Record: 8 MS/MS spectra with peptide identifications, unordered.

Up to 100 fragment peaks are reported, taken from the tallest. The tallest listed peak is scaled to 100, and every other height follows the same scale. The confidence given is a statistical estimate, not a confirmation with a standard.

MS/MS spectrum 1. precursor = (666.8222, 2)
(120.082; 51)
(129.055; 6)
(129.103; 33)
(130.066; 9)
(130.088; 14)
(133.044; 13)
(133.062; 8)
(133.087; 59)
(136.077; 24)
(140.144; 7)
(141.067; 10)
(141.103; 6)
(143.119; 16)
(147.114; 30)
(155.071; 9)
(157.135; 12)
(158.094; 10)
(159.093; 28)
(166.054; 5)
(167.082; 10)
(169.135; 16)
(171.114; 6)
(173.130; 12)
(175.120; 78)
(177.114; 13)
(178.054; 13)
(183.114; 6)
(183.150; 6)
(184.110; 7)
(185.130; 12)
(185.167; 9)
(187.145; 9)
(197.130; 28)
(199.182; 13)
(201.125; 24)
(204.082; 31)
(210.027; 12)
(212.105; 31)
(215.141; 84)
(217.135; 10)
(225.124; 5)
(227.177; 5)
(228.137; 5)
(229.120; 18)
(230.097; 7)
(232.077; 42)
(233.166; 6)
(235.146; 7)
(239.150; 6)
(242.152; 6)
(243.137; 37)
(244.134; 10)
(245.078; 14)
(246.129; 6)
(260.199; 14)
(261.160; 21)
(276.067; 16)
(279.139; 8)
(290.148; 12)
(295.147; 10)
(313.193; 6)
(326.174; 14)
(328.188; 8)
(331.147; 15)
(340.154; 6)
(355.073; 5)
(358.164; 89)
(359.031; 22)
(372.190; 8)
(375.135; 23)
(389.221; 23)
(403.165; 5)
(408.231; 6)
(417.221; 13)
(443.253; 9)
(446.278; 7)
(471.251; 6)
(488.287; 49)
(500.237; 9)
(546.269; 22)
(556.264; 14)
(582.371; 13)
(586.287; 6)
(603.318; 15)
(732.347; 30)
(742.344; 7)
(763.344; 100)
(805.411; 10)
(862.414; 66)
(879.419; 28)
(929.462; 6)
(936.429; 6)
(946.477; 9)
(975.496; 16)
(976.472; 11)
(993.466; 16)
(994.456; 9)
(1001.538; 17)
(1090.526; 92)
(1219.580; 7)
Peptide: LEDLVC(+57.02)DVVDR, probability 90%
Modified residues: carbamidomethylation on C6 | Formula: C55H93N15O21S | Calculated monoisotopic mass: 1331.6391 Da | Cleavages seen: 10 of 10 | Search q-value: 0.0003 | From protein: Asparagine--tRNA ligase, cytoplasmic (NARS1, O43776) | Residues whose order the peaks leave open: none
Peak annotations:
y6+: 763.344
y9+: 1090.526
b3+: 358.164
a2+: 215.141
y1+: 175.120
y7+: 862.414
y4+: 488.287
b2+: 243.137
y3+: 389.221
internal VC(+57.02)D: 375.135
y8+: 975.496
y5+: 603.318
imm C(cam): 133.044
y2+: 290.148
y1-NH3+: 158.094
a4+: 443.253
y3-NH3+: 372.190
internal DLV: 328.188
y10+: 1219.580
y5-NH3+: 586.287
b3-H2O+: 340.154
b4+: 471.251
b2-H2O+: 225.124

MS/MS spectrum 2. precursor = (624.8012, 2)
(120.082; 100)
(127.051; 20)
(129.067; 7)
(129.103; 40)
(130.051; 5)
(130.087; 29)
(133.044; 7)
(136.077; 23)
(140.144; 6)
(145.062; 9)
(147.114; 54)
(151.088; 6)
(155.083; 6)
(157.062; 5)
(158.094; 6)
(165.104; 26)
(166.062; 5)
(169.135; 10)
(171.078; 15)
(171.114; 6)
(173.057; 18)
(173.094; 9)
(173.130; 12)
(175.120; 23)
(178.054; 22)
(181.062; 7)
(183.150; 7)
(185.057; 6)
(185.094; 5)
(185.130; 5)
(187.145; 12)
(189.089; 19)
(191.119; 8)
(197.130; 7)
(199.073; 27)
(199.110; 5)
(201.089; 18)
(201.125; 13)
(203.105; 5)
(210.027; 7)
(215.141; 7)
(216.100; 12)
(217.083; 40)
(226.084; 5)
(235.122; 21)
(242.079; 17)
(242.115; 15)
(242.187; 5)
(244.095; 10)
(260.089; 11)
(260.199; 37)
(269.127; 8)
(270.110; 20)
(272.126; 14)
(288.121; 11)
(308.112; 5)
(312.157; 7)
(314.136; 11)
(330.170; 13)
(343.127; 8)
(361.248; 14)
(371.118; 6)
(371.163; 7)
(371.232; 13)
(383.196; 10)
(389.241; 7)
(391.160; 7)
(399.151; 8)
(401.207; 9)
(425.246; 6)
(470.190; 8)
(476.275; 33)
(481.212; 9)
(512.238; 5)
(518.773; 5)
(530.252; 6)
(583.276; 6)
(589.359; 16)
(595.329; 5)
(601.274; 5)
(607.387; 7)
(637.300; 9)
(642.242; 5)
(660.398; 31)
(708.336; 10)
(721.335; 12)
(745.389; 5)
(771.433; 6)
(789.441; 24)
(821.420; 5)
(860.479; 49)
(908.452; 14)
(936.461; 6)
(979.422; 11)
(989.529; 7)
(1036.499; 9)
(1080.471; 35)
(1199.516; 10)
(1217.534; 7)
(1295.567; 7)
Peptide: GDSEAEALSEIK, probability 99%
Modified residues: none | Formula: C51H85N13O23 | Calculated monoisotopic mass: 1247.5881 Da | Cleavages seen: 10 of 11 | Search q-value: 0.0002 | From protein: FK506-binding protein 15 (FKBP15, Q5T1M5) | Residues whose order the peaks leave open: G1-D2
Peak annotations:
y1+: 147.114
y8+: 860.479
y1-H2O+: 129.103
y2+: 260.199
y4+: 476.275
y6+: 660.398
y1-NH3+: 130.087
y7+: 789.441
internal SEA-H2O: 270.110
b2+: 173.057
b3-H2O+: 242.079
y5+: 589.359
internal AEA: 272.126
internal LSE: 330.170
y3-H2O+: 371.232
b3+: 260.089
internal SEA: 288.121
a2+: 145.062
internal EALS: 401.207
y3+: 389.241
y9+: 989.529
internal LSE-H2O: 312.157
b4-H2O+: 371.118
y7-H2O+: 771.433
b7-H2O+: 642.242
y2-H2O+: 242.187

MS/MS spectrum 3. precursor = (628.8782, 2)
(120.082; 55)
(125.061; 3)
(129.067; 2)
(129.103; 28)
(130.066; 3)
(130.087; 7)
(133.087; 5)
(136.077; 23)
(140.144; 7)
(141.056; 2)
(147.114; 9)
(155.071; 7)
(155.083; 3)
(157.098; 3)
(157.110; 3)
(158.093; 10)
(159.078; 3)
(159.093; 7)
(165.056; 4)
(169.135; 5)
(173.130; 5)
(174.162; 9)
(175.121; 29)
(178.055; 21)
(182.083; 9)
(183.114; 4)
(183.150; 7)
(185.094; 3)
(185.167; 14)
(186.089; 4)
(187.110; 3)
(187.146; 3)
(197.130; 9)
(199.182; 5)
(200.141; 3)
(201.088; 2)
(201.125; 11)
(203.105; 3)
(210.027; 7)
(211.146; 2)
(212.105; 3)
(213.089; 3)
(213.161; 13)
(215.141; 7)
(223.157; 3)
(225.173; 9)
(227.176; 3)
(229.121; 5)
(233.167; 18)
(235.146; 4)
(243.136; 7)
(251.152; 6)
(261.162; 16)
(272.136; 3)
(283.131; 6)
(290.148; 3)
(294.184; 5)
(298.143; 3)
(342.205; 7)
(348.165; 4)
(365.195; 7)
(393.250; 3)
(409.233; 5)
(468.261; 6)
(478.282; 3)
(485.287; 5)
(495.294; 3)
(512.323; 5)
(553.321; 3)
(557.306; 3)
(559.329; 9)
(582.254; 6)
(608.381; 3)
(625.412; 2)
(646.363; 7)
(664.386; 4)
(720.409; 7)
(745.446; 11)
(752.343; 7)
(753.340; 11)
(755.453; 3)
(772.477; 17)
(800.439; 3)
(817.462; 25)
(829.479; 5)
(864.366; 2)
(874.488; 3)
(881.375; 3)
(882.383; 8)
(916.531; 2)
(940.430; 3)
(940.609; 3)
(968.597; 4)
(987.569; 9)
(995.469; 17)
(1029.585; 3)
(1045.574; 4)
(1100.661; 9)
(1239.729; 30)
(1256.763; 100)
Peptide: RLLELFPVNR, probability 99%
Modified residues: none | Formula: C58H97N17O14 | Calculated monoisotopic mass: 1255.7401 Da | Cleavages seen: 8 of 9 | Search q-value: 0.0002 | From protein: eIF5-mimic protein 1 (BZW2, Q9Y6E2) | Residues whose order the peaks leave open: P7-V8
Peak annotations:
p+: 1256.763
imm F: 120.082
y1+: 175.121
b6+: 772.477
y6+: 745.446
y1-NH3+: 158.093
y8+: 987.569
y9+: 1100.661
y4-NH3+: 468.261
b4+: 512.323
y4+: 485.287
b8+: 968.597
y2-NH3+: 272.136
b4-NH3+: 495.294
y7+: 874.488
a8+: 940.609
y1-H2O+: 157.110
b6-NH3+: 755.453
b5-NH3+: 608.381
b5+: 625.412

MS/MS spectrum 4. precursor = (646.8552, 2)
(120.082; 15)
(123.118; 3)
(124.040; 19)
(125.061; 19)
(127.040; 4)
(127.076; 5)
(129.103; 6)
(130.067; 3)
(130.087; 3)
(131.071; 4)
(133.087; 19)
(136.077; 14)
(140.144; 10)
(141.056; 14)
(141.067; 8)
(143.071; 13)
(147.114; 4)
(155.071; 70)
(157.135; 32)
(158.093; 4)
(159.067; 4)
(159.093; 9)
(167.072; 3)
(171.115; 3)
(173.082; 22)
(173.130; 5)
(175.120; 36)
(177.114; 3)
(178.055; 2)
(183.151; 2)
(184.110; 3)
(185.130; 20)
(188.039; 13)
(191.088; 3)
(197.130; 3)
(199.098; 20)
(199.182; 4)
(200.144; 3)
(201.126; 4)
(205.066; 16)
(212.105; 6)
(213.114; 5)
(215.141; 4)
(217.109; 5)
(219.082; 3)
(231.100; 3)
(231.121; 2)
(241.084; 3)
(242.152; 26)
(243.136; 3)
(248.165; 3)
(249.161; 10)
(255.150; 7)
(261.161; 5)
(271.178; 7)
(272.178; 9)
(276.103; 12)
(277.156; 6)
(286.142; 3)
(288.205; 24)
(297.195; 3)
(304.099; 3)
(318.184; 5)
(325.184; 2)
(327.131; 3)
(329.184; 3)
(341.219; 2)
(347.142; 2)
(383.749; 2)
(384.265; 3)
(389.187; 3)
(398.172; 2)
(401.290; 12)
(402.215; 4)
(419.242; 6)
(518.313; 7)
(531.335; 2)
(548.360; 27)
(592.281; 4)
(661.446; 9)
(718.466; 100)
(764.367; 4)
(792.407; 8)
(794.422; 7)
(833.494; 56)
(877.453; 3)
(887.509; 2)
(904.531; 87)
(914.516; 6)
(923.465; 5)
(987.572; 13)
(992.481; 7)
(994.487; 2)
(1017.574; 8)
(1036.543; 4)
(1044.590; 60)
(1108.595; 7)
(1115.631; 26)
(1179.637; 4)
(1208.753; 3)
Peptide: LAGM(+15.99)ADGLFLLR, probability 99%
Modified residues: oxidation on M4 | Formula: C58H97N15O16S | Calculated monoisotopic mass: 1291.6958 Da | Cleavages seen: 11 of 11 | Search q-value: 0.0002 | From protein: Tyrosine-protein kinase ZAP-70 (ZAP70, P43403) | Residues whose order the peaks leave open: none
Peak annotations:
y6+: 718.466
y8+: 904.531
y10-CH4SO+: 1044.590
y7+: 833.494
y1+: 175.120
a2+: 157.135
y4+: 548.360
b3+: 242.152
y11-CH4SO+: 1115.631
y2+: 288.205
b2+: 185.130
internal GM(+15.99): 205.066
imm F: 120.082
y9-CH4SO+: 987.572
internal AGM(+15.99): 276.103
y3+: 401.290
y5+: 661.446
y10+: 1108.595
y2-NH3+: 271.178
internal LF: 261.161
internal GLF: 318.184
y1-NH3+: 158.093
y11+: 1179.637
internal DGL: 286.142
internal M(+15.99)A-CO: 191.088
b4+: 389.187
y3-NH3+: 384.265
internal M(+15.99)A: 219.082
internal GL: 171.115
internal AGM(+15.99)A: 347.142
y4-NH3+: 531.335
y8-NH3+: 887.509

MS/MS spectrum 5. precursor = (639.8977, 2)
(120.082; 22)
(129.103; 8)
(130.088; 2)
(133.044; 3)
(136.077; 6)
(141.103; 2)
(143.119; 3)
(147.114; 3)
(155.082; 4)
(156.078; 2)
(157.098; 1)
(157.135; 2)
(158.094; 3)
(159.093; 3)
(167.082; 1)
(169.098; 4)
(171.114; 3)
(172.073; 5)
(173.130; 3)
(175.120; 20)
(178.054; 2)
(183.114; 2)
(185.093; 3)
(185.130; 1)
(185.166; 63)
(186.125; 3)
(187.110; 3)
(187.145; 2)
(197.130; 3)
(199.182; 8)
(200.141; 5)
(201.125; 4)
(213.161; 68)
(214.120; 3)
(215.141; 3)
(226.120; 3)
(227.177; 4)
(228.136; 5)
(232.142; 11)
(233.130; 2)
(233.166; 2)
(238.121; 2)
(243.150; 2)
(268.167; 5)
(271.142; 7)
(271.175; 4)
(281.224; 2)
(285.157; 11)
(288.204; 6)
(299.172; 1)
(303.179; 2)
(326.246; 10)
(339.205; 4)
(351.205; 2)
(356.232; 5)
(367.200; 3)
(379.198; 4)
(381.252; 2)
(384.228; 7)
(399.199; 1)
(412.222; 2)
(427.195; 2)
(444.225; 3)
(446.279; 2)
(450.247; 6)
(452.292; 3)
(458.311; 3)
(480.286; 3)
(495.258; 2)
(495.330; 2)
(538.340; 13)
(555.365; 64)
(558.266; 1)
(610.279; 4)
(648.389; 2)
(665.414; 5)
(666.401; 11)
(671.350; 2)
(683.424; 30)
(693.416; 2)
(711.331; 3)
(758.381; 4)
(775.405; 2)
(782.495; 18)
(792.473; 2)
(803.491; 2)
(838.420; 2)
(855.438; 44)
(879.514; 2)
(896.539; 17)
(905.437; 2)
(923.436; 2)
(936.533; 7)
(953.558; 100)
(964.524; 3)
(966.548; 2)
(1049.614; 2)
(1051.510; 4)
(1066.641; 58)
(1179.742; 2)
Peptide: VLIGNVQPGILR, probability 99%
Modified residues: none | Formula: C58H103N17O15 | Calculated monoisotopic mass: 1277.7820 Da | Cleavages seen: 9 of 11 | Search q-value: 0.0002 | From protein: Centrosome-associated protein 350 (CEP350, Q5VT06) | Residues whose order the peaks leave open: V1-L2, G9-I10
Peak annotations:
y9+: 953.558
b2+: 213.161
y5+: 555.365
a2+: 185.166
y10+: 1066.641
y6+: 683.424
y1+: 175.120
y7+: 782.495
y8+: 896.539
y5-NH3+: 538.340
internal IGN: 285.157
y6-NH3+: 666.401
b3+: 326.246
internal LI-CO: 199.182
y9-NH3+: 936.533
internal IGNV: 384.228
internal GNV: 271.142
y2+: 288.204
internal PGI: 268.167
internal VQ-CO: 200.141
internal VQ: 228.136
internal GN: 172.073
y2-NH3+: 271.175
internal PG: 155.082
internal LI: 227.177
internal IG: 171.114
b5-NH3+: 480.286
internal NV-CO: 186.125
internal IG-CO: 143.119
y4+: 458.311
y1-NH3+: 158.094
internal QP: 226.120
internal NV: 214.120
y8-NH3+: 879.514
internal PGIL: 381.252
y10-NH3+: 1049.614
b8-H2O+: 803.491
internal GNVQ: 399.199

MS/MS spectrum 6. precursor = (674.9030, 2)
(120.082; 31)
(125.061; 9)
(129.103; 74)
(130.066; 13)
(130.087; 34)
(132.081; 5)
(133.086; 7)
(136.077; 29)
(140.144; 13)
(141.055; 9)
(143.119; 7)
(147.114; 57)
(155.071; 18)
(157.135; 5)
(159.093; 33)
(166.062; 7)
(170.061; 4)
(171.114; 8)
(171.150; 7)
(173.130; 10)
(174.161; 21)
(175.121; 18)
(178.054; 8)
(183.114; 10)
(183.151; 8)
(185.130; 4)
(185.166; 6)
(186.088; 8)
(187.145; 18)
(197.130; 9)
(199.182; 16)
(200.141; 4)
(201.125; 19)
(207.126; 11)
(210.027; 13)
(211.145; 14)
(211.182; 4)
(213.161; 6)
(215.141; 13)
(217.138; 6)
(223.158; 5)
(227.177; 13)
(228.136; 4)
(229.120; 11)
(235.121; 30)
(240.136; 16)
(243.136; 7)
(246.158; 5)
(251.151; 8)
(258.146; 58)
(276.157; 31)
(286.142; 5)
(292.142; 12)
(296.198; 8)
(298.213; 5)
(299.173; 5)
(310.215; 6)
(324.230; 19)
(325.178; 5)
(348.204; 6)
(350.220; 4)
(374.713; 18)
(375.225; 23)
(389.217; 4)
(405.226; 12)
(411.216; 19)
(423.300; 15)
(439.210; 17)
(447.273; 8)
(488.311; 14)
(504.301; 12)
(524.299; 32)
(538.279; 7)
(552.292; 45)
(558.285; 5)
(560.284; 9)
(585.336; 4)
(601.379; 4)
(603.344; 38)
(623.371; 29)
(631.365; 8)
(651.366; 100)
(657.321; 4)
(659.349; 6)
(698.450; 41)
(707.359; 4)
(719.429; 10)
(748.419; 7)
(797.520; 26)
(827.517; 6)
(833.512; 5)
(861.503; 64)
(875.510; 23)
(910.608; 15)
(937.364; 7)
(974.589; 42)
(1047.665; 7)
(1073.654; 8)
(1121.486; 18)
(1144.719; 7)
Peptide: FGPHLVPILVEK, probability 99%
Modified residues: none | Formula: C66H105N15O15 | Calculated monoisotopic mass: 1347.7915 Da | Cleavages seen: 11 of 11 | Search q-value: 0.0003 | From protein: Rho GTPase-activating protein 25 (ARHGAP25, P42331) | Residues whose order the peaks leave open: none
Peak annotations:
b6+: 651.366
y1-H2O+: 129.103
b8+: 861.503
y2-H2O+: 258.146
y1+: 147.114
b5+: 552.292
b9+: 974.589
y6+: 698.450
y1-NH3+: 130.087
a5+: 524.299
y2+: 276.157
imm F: 120.082
internal PH: 235.121
a6+: 623.371
y7+: 797.520
y3+: 375.225
a4+: 411.216
internal VE-CO: 201.125
internal PIL: 324.230
b7++: 374.713
b4+: 439.210
internal IL-CO: 199.182
y8+: 910.608
internal LVPI: 423.300
internal PI: 211.145
y4+: 488.311
internal IL: 227.177
internal GPH: 292.142
internal GPHL: 405.226
internal PH-CO: 207.126
internal VE: 229.120
internal VP: 197.130
b10+: 1073.654
internal HL: 251.151
internal PI-CO: 183.151
internal PHLV: 447.273
b7+: 748.419
y10+: 1144.719
y9+: 1047.665
internal LV: 213.161
internal LV-CO: 185.166
internal LVP: 310.215
internal PHL: 348.204
a8+: 833.512
internal HL-CO: 223.158
y11++: 601.379
internal HLV: 350.220

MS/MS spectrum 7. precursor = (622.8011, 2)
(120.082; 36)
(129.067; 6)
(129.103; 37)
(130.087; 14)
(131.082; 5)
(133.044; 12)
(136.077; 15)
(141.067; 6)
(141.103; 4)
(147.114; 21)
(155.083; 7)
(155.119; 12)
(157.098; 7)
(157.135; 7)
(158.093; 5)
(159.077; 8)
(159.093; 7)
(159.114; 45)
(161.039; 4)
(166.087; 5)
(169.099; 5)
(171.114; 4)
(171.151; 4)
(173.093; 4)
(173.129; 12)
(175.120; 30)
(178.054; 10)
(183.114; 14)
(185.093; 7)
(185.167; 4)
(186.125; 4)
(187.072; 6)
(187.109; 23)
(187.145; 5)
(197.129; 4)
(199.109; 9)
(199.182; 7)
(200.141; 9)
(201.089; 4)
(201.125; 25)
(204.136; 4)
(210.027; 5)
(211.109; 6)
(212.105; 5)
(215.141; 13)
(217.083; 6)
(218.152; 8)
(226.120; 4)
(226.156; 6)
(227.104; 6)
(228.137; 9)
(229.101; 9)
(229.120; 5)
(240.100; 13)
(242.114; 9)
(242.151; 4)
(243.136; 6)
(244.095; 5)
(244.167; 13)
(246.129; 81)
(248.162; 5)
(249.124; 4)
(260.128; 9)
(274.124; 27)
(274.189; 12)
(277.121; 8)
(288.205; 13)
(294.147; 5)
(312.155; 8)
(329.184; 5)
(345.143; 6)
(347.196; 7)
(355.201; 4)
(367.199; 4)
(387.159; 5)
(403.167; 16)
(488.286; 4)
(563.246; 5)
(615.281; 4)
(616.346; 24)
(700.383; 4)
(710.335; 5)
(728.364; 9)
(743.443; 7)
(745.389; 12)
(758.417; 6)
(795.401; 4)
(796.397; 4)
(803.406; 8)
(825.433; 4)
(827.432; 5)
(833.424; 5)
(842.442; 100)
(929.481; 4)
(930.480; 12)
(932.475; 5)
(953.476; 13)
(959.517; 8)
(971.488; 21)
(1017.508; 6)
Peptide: C(+57.02)LEPEGAAELR, probability 99%
Modified residues: carbamidomethylation on C1 | Formula: C51H85N15O19S | Calculated monoisotopic mass: 1243.5867 Da | Cleavages seen: 7 of 10 | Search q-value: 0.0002 | From protein: Aminopeptidase B (RNPEP, Q9H4A4) | Residues whose order the peaks leave open: C1-L2, G6-A7, A8-E9
Peak annotations:
y8+: 842.442
a2+: 246.129
y1+: 175.120
b2+: 274.124
y6+: 616.346
y9+: 971.488
b3+: 403.167
y9-H2O+: 953.476
y2+: 288.205
a1+: 133.044
y7+: 745.389
y7-NH3+: 728.364
y1-NH3+: 158.093
y4+: 488.286

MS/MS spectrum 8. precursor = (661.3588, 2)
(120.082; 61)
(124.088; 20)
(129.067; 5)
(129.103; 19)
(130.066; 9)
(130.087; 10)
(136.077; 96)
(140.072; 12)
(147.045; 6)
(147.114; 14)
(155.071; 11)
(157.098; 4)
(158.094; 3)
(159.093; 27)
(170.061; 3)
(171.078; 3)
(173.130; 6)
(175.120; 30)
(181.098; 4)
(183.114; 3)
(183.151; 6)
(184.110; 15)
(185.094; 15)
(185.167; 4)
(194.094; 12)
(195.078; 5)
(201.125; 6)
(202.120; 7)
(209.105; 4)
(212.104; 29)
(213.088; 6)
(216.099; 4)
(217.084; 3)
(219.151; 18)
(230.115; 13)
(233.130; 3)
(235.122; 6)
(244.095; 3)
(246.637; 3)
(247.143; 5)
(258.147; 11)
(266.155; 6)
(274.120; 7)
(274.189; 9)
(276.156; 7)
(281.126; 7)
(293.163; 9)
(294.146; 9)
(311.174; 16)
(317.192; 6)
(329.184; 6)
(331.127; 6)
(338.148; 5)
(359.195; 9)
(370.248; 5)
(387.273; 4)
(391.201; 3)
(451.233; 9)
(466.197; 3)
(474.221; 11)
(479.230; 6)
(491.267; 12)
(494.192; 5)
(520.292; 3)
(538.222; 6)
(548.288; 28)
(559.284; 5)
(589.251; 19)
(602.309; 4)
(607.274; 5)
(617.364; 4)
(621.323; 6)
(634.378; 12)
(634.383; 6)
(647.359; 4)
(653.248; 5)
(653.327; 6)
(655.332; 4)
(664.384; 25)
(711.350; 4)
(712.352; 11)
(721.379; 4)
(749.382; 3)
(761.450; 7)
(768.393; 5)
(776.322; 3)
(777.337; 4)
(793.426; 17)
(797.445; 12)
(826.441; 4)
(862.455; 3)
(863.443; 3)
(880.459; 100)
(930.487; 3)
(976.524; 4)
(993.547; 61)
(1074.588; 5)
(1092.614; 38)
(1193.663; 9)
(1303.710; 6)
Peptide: QTVISENYLVR, probability 99%
Modified residues: none | Formula: C58H96N16O19 | Calculated monoisotopic mass: 1320.7038 Da | Cleavages seen: 9 of 10 | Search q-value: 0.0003 | From protein: Dedicator of cytokinesis protein 2 (DOCK2, Q92608) | Residues whose order the peaks leave open: N7-Y8
Peak annotations:
y7+: 880.459
imm Y: 136.077
y8+: 993.547
y9+: 1092.614
y1+: 175.120
b2-H2O+: 212.104
y5+: 664.384
y6+: 793.426
b3-H2O+: 311.174
b2+: 230.115
y2+: 274.189
y10+: 1193.663
a2+: 202.120
internal SEN: 331.127
internal TV-CO: 173.130
b3+: 329.184
internal TV: 201.125
b2-NH3+: 213.088
internal SENY: 494.192
y3-NH3+: 370.248
internal EN-CO: 216.099
y5-NH3+: 647.359
y8-NH3+: 976.524
y3+: 387.273
y1-NH3+: 158.094
internal EN: 244.095
internal SE: 217.084
internal TV-H2O: 183.114
internal NYL: 391.201
y7-H2O+: 862.455

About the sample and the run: The material is from Homo sapiens. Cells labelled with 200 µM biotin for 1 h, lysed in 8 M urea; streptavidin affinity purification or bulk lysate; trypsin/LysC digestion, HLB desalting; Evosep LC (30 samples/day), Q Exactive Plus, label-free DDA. Proteolytic enzyme: trypsin. Peaks come from MaxQuant's processed lists, in which most multiply charged fragments are given as 1+.